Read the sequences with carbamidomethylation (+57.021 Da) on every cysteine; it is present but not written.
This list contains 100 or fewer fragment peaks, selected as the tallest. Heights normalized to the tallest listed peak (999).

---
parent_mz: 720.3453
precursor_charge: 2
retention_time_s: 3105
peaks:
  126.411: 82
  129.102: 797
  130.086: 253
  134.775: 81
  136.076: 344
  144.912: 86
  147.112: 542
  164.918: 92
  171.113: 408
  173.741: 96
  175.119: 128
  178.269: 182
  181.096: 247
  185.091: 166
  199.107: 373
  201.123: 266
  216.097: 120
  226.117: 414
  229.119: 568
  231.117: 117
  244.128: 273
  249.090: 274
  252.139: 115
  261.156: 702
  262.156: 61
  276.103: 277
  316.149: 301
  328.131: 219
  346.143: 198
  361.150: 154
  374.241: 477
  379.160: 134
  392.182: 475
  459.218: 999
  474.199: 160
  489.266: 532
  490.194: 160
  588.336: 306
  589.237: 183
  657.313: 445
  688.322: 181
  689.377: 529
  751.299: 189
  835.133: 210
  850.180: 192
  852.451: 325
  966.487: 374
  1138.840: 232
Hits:
#1 PTM(ox)QNYTVDLNK 99%
Modified residues: oxidation on M3; Formula: C61H98N16O22S; Monoisotopic mass: 1438.6762 Da; Precursor error: -0.1 ppm; Intensity explained: 66%; Bond coverage: 10 of 11; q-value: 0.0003
Labelled peaks:
129.102  y1-18
130.086  y1-17
136.076  immonium Y
147.112  y1
171.113  a2
181.096  b2-18
199.107  b2
201.123  int. TV
229.119  int. DL
244.128  y2-17
249.090  int. TM(ox)
261.156  y2
276.103  int. M(ox)Q
316.149  int. TVD
328.131  b3-18
346.143  b3
361.150  int. NYT-18
374.241  y3
379.160  int. NYT
474.199  b4
489.266  y4
588.336  y5
689.377  y6
751.299  b6
852.451  y7
966.487  y8

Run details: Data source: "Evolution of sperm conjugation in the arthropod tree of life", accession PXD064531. Conditions of this sample: organism: Cuerna striata; material: spermatostyles (pooled from several males); extract: SDS-PAGE gel slice, in-gel tryptic digest; fraction: gel slice 3. Protease for the digest: trypsin. Instrument for these spectra: Orbitrap Fusion Lumos.